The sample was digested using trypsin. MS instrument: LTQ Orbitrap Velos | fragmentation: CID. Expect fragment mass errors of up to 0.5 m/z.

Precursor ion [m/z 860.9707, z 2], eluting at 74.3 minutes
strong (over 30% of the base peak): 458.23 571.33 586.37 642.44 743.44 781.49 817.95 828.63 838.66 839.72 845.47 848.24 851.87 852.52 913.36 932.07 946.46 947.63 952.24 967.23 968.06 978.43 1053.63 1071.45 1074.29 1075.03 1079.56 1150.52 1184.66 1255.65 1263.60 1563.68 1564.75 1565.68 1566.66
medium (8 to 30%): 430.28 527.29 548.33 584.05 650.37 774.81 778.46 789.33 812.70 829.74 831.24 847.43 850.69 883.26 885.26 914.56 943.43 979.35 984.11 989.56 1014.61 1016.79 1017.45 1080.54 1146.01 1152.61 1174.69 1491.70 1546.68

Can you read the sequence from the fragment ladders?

From precursor m/z 860.9707 and charge 2+, the neutral mass comes to 1719.927 Da.

Stepping through the y ions from the C-terminus, beginning from water plus a proton (19.018):
y? 650.37: +631.35 = a gap, not read here
y? 778.46: +128.09 = Q
y? 978.43: +199.97 = a gap, perhaps A + E, or L/I + S, or T + V
y? 1079.56: +101.13 = T
y? 1150.52: +70.96 = A
y? 1263.60: +113.08 = L/I
Step from the final y ion to the whole peptide (MH+): 457.33 = C(+125.05) with the terminal +229.16

b series from the N-terminal end, starting value H+ (1.007):
b1 458.23: +457.22 = C(+125.05) with the terminal +229.16
b2 571.33: +113.10 = L/I
b3 642.44: +71.11 = A
b4 743.44: +101.00 = T
b6 943.43: +199.99 = a gap, perhaps A + E, or L/I + S, or T + V
b7 1071.45: +128.02 = Q
b8 1184.66: +113.21 = L/I
b9 1255.65: +70.99 = A
b11 1546.68: +291.03 = a gap, perhaps Q + Y
From the end of the b ladder to the whole peptide (MH+, less water): 156.24 = R

Together the steps give [TMT6plex]-C[Nethylmaleimide]LAT[199.99]QLA[291.03]R, with each open stretch written as its mass. L is written for L/I.

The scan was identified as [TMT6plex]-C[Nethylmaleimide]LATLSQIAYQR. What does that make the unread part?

199.99 Da is LS, whose residues add up to 200.116.
291.03 Da is YQ, whose residues add up to 291.122.
Total: 1719.918 Da calculated, 1719.927 Da from the precursor.

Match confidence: firm
Assignments: 430.28 -> a1+, 458.23 -> b1+, 571.33 -> b2+, 642.44 -> b3+, 650.37 -> y5+, 743.44 -> b4+, 778.46 -> y6+, 847.43 -> y7-H2O+, 851.87 -> parent-H2O++, 943.43 -> b6+, 978.43 -> y8+, 979.35 -> y8+ iso1, 1071.45 -> b7+, 1079.56 -> y9+, 1080.54 -> y9+ iso1, 1150.52 -> y10+, 1184.66 -> b8+, 1255.65 -> b9+, 1263.60 -> y11+, 1546.68 -> b11+